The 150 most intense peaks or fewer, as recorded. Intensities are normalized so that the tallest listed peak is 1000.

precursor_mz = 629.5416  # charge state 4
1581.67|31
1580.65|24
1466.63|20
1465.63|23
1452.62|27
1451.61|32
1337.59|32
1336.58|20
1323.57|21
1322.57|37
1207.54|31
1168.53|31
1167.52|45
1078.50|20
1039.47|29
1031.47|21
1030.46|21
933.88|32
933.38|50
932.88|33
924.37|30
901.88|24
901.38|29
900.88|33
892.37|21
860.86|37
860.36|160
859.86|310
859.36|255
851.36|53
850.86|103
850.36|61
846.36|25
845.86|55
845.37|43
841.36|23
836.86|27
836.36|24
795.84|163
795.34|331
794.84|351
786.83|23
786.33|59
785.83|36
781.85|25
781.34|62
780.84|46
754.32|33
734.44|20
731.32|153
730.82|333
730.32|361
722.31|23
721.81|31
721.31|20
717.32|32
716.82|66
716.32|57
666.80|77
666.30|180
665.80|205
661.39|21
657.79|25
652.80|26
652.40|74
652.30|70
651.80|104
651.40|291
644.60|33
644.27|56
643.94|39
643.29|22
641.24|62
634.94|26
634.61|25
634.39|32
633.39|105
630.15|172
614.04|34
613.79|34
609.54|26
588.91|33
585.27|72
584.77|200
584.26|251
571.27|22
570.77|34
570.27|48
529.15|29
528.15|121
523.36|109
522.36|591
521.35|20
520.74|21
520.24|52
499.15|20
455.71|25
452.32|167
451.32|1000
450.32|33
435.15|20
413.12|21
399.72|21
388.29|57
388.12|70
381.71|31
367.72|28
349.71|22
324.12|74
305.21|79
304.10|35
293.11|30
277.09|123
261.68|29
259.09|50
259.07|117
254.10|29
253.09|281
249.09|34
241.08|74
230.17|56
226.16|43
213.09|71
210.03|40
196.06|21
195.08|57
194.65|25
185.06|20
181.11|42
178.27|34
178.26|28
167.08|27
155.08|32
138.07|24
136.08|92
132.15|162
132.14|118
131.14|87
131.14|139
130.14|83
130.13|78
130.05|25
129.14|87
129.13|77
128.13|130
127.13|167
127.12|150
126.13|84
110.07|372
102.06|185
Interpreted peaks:
451.32  y1
226.16  y1^2
522.36  y2
261.68  y2^2
651.40  y3
399.72  y4^2
253.09  b2
413.12  b3
528.15  b4
641.24  b5
754.32  b6
455.71  b7^2
1039.47  b8
520.24  b8^2
1167.52  b9
584.26  b9^2
665.80  b10^2
730.32  b11^2
794.84  b12^2
859.36  b13^2
932.88  b14^2
633.39  y3-H2O
734.44  y4-CH4SO
367.72  y4-CH4SO^2
721.31  b11-H2O^2
721.81  b11-NH3^2
785.83  b12-H2O^2
786.33  b12-NH3^2
850.36  b13-H2O^2
924.37  b14-NH3^2
241.08  int(EE-H2O)
249.09  int(EM[Oxidation]-CO)
259.07  int(EM[Oxidation]-H2O)
259.09  int(EE)
277.09  int(EM[Oxidation])
293.11  int(YE)
102.06  E immonium
110.07  H immonium
136.08  Y immonium
305.21  cleaved tag
126.13  reporter
127.12  reporter
127.13  reporter
128.13  reporter
129.13  reporter
129.14  reporter
130.13  reporter
130.14  reporter
131.14  reporter
131.14  reporter
132.14  reporter
132.15  reporter
254.10  b2+i
452.32  y1+i
520.74  b8^2+i
523.36  y2+i
529.15  b4+i
584.77  b9^2+i
585.27  b9^2+2i
634.39  y3-H2O+i
652.40  y3+i
666.30  b10^2+i
666.80  b10^2+2i
722.31  b11-NH3^2+i
730.82  b11^2+i
731.32  b11^2+2i
786.83  b12-NH3^2+i
795.34  b12^2+i
795.84  b12^2+2i
850.86  b13-H2O^2+i
851.36  b13-H2O^2+2i
859.86  b13^2+i
860.36  b13^2+2i
860.86  b13^2+3i
933.38  b14^2+i
933.88  b14^2+2i
1168.53  b9+i
Rank 1: HDC[Carbamidomethyl]DLLREQYEEEM[Oxidation]EAK[TMTpro]
Estimated confidence: secure
Close rivals: none in contention
Modifications: carbamidomethylation on C3, oxidation on M14 and a TMTpro tag on K17 | Chemical formula: C98[13C]7H164N26[15N]2O39S2 | Precursor mass error: +1.8 ppm | Share of listed intensity explained: 78% | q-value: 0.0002 | From protein: Myosin-6 (Myh6, Q02566) | Position in protein: 1340-1356 | Species: Mus musculus

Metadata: The sample analysed here came from Mus musculus. Sample details: material: heart. Enzymatic digestion was performed using trypsin. Fragmentation by HCD; spectra measured on Orbitrap Fusion Lumos.